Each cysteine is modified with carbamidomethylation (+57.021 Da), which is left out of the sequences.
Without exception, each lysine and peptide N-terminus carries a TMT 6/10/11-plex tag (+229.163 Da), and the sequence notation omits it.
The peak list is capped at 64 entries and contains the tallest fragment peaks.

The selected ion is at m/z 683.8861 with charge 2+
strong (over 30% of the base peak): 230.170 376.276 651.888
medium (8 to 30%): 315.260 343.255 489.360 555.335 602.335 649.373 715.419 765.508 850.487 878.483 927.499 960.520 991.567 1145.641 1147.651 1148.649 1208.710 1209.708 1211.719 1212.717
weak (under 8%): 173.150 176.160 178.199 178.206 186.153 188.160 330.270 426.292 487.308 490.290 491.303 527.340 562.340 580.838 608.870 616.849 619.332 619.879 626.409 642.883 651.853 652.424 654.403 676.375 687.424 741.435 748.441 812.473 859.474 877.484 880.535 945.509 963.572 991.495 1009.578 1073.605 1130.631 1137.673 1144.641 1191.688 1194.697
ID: LM[Oxidation]EVSADK
ID confidence: 0.90
PTMs: oxidation on M2
Elemental formula: C53[13C]8H105N11[15N]2O19S
Share of listed intensity explained: 46%
Backbone bonds with an ion: 7 of 7
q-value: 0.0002
Organism: Mus musculus
Labelled peaks:
- intact tag, 230.170
- a1, 315.260
- b1, 343.255
- y1, 376.276
- b2-64, 426.292
- b2, 490.290
- y2, 491.303
- b3-64, 555.335
- y3, 562.340
- b3, 619.332
- y4, 649.373
- precursor-64^2, 651.888
- b4-64, 654.403
- b5-64, 741.435
- y5, 748.441
- b6-64, 812.473
- y6-18, 859.474
- y6, 877.484
- b7-64, 927.499
- y7-64, 960.520
- b7, 991.495

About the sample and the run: Taxonomy: Mus musculus. Sample conditions: run type: fraction series; material: liver; genotype: Hlcs floxed; time: 24 h fasted; tmt mix: eGFP-injected control and iCre-injected Hlcs liver knockout; fraction: 1. Proteolytic enzyme: trypsin. Data were collected with HCD fragmentation on Orbitrap Fusion Lumos.